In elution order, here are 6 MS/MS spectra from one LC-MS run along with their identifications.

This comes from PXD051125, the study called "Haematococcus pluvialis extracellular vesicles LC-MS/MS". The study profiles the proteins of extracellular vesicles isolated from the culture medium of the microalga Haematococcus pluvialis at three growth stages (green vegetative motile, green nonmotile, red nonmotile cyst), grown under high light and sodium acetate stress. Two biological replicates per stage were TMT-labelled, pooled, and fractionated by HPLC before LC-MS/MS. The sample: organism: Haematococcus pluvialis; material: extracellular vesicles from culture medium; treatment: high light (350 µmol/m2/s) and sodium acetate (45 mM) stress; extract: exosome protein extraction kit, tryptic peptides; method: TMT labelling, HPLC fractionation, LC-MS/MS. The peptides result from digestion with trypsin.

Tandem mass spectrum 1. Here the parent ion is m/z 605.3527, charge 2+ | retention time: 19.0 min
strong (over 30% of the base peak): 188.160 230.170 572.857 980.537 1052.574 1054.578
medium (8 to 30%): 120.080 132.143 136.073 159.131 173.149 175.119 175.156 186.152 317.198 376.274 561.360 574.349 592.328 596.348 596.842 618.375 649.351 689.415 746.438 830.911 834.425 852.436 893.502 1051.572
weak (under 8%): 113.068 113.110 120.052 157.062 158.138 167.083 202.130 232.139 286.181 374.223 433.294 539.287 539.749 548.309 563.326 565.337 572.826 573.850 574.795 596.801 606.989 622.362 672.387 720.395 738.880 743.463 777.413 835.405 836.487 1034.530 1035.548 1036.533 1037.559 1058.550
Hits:
- (tmt)-SGFQQGK(tmt), high, 99%
PTMs: a TMT 6/10/11-plex tag on the N-terminus and a TMT 6/10/11-plex tag on K7
Fragment matches: [(120.080, "immonium F"), (230.170, "intact tag"), (317.198, "b1"), (374.223, "b2"), (376.274, "y1"), (433.294, "y2"), (561.360, "y3"), (596.348, "precursor-18(2+)"), (596.842, "precursor-17(2+)"), (649.351, "b4"), (672.387, "y4-17"), (689.415, "y4"), (777.413, "b5"), (834.425, "b6"), (836.487, "y5"), (893.502, "y6")]

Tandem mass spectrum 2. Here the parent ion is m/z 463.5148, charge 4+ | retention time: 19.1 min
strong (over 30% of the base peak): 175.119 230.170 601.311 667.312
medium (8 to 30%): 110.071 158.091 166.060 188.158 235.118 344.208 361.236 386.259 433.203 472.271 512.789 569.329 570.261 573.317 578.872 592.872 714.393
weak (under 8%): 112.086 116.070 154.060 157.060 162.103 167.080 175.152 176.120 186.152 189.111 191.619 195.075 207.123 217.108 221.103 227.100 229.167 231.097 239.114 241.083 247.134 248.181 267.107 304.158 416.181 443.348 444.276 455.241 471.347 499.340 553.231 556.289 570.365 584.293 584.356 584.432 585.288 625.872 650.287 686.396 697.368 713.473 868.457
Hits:
- (tmt)-NQELLK(tmt)PHEER, high, 99%
PTMs: a TMT 6/10/11-plex tag on the N-terminus and a TMT 6/10/11-plex tag on K6
Fragment matches: [(110.071, "immonium H"), (112.086, "immonium R-17"), (158.091, "y1-17"), (175.119, "y1"), (176.120, "y1 13C"), (207.123, "int PH-28"), (217.108, "y3(2+)"), (230.170, "intact tag"), (235.118, "int PH"), (239.114, "int HE-28"), (267.107, "int HE"), (304.158, "y2"), (344.208, "b1"), (416.181, "y3-17"), (433.203, "y3"), (444.276, "a2"), (455.241, "b2-17"), (471.347, "int LK(tmt)"), (472.271, "b2"), (512.789, "y6(2+)"), (553.231, "y4-17"), (569.329, "y7(2+)"), (570.261, "y4"), (573.317, "a3"), (584.293, "b3-17"), (584.356, "b6-17(2+)"), (584.432, "int LLK(tmt)"), (592.872, "b6(2+)"), (601.311, "b3"), (625.872, "y8(2+)"), (650.287, "y5-17"), (667.312, "y5"), (686.396, "a4"), (697.368, "b4-17"), (713.473, "int ELLK(tmt)"), (714.393, "b4")]

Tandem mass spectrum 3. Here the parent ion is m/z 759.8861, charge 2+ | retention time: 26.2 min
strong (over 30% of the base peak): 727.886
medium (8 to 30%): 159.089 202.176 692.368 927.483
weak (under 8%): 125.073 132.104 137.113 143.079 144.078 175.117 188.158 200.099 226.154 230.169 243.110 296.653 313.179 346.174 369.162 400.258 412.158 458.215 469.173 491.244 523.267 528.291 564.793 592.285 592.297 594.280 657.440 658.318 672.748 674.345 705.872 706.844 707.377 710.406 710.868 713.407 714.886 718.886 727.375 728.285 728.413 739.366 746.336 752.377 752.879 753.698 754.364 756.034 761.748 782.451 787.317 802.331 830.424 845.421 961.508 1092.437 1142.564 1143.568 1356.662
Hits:
- (tmt)-M(ox)NTPGVAAGNWR, fairly high, 90%
PTMs: a TMT 6/10/11-plex tag on the N-terminus and oxidation on M1
Fragment matches: [(159.089, "immonium W"), (175.117, "y1"), (230.169, "intact tag"), (458.215, "y3-17"), (491.244, "b2"), (592.297, "b3"), (674.345, "y6"), (727.886, "precursor-64(2+)"), (830.424, "y8"), (927.483, "y9"), (1142.564, "y11"), (1143.568, "y11 13C")]

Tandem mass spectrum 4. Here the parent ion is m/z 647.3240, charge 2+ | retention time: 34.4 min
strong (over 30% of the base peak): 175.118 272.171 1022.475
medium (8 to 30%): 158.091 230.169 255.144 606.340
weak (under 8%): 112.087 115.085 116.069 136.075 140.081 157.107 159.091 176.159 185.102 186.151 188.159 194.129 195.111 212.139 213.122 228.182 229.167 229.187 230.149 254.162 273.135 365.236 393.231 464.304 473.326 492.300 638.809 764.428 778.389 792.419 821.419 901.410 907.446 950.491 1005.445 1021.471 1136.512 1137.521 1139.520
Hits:
- (tmt)-YVNWDDPR, high, 99%
PTMs: a TMT 6/10/11-plex tag on the N-terminus
Fragment matches: [(112.087, "immonium R-17"), (136.075, "immonium Y"), (157.107, "y1-18"), (158.091, "y1-17"), (159.091, "immonium W"), (175.118, "y1"), (230.169, "intact tag"), (254.162, "y2-18"), (255.144, "y2-17"), (272.171, "y2"), (365.236, "a1"), (393.231, "b1"), (464.304, "a2"), (492.300, "b2"), (606.340, "b3"), (638.809, "precursor-17(2+)"), (764.428, "a4"), (792.419, "b4"), (901.410, "y7"), (907.446, "b5"), (1005.445, "b6-17"), (1022.475, "b6")]

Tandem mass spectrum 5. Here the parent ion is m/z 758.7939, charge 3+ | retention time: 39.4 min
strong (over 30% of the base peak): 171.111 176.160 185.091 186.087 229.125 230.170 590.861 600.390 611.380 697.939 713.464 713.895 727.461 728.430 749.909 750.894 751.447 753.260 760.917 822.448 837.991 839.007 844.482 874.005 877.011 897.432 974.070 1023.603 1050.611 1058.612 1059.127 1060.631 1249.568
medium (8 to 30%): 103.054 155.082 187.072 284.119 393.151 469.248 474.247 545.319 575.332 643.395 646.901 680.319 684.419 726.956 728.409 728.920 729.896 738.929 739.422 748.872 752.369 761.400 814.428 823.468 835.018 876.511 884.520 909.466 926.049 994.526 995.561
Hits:
- (tmt)-VVTAPGEVIK(tmt)PDSFK(tmt), fairly high, 90%
PTMs: a TMT 6/10/11-plex tag on the N-terminus, a TMT 6/10/11-plex tag on K10 and a TMT 6/10/11-plex tag on K15
Fragment matches: [(230.170, "intact tag"), (600.390, "b4"), (646.901, "y7(2+)"), (726.956, "b10(2+)"), (822.448, "y5"), (837.991, "y11(2+)"), (876.511, "b13(2+)"), (877.011, "b13(2+) 13C")]

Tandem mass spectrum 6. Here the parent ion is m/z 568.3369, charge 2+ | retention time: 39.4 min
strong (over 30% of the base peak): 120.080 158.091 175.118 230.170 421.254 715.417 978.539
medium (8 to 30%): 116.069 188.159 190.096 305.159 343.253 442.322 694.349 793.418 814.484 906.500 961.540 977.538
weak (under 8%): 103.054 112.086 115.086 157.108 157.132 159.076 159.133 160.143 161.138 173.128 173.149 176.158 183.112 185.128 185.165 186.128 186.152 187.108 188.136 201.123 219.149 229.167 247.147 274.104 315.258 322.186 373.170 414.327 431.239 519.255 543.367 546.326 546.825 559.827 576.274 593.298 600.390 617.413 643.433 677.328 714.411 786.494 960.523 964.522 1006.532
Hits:
- (tmt)-LVTGDVFR, high, 99%
PTMs: a TMT 6/10/11-plex tag on the N-terminus
Fragment matches: [(112.086, "immonium R-17"), (120.080, "immonium F"), (157.108, "y1-18"), (158.091, "y1-17"), (159.076, "int TG"), (173.128, "int VT-28"), (175.118, "y1"), (183.112, "int VT-18"), (201.123, "int VT"), (230.170, "intact tag"), (274.104, "int TGD"), (305.159, "y2-17"), (315.258, "a1"), (322.186, "y2"), (343.253, "b1"), (373.170, "int VTGD"), (414.327, "a2"), (421.254, "y3"), (442.322, "b2"), (519.255, "y4-17"), (543.367, "b3"), (559.827, "precursor-17(2+)"), (576.274, "y5-17"), (593.298, "y5"), (600.390, "b4"), (677.328, "y6-17"), (694.349, "y6"), (715.417, "b5"), (786.494, "a6"), (793.418, "y7"), (814.484, "b6")]